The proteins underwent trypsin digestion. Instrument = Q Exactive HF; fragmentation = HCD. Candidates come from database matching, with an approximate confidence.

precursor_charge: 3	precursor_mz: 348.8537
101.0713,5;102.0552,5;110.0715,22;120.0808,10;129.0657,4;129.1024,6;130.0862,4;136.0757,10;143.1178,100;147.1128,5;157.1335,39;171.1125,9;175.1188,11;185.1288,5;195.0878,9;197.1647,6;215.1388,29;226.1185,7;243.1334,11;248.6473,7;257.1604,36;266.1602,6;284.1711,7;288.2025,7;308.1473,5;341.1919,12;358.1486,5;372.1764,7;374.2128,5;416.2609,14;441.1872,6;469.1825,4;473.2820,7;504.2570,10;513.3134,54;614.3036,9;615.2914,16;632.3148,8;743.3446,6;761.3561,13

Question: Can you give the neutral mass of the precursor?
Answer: The m/z less the proton mass (1.00728), all multiplied by 3, is 1043.539 Da.

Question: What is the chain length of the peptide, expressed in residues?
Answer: 9 amino acid residues.

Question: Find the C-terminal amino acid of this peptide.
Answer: Lysine (K)

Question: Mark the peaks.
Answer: 143.1178 [a2] | 215.1388 [internal LE-CO] | 110.0715 [immonium H] | 615.2914 [y5-NH3] | 761.3561 [y6] | 341.1919 [y3] | 243.1334 [internal LE] | 504.2570 [y4] | 136.0757 [immonium Y] | 195.0878 [internal GH] | 171.1125 [b2] | 632.3148 [y5] | 284.1711 [y2] | 372.1764 [y6-H2O^2] | 743.3446 [y6-H2O] | 129.1024 [y1-H2O] | 266.1602 [y2-H2O] | 101.0713 [immonium Q] | 308.1473 [y5-NH3^2] | 102.0552 [immonium E] | 147.1128 [y1] | 358.1486 [internal YGH] | 130.0862 [y1-NH3]

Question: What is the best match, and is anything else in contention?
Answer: GILEQYGHK - confident, 99%

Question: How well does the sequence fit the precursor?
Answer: theoretical_mz=348.8539; error=-0.7 ppm.